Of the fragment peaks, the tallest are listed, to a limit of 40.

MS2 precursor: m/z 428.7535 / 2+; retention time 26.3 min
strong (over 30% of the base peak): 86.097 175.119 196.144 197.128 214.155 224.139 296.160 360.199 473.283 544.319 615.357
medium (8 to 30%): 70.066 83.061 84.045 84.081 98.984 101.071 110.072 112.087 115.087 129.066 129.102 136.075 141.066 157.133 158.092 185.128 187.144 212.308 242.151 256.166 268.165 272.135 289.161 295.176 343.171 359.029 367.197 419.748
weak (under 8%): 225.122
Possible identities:
  AGIAAINAR, probability 98%
Modified residues: none
Calculated monoisotopic mass: 855.4926 Da
Cleavages seen: 6 of 8
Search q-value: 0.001
Source protein: ThiF family protein (SAMN04488557_1252, A0A1I7N444)
Precursor neutral mass: 855.492 Da
Explained peaks: 86.097 = immonium L/I | 101.071 = a2 | 112.087 = immonium R-NH3 | 129.066 = b2 | 157.133 = int(IA-CO) | 158.092 = y1-NH3 | 175.119 = y1 | 185.128 = int(IA) | 214.155 = a3 | 224.139 = b3-H2O | 242.151 = b3 | 256.166 = int(IAA) | 295.176 = b4-H2O | 343.171 = y3-NH3 | 360.199 = y3 | 419.748 = prec-H2O²⁺ | 473.283 = y4 | 544.319 = y5 | 615.357 = y6

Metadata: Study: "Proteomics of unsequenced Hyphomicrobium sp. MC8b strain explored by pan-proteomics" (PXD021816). The sample under study is from Hyphomicrobium sp. MC8b. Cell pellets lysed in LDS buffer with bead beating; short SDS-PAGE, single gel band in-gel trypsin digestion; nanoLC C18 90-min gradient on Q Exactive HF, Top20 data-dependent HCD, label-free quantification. Conditions of this sample: strain: MC8b; material: cells; medium: mineral minimal medium; time: exponential phase; genome: PRJEB40967. Digestion: trypsin. Instrument used: Q Exactive HF.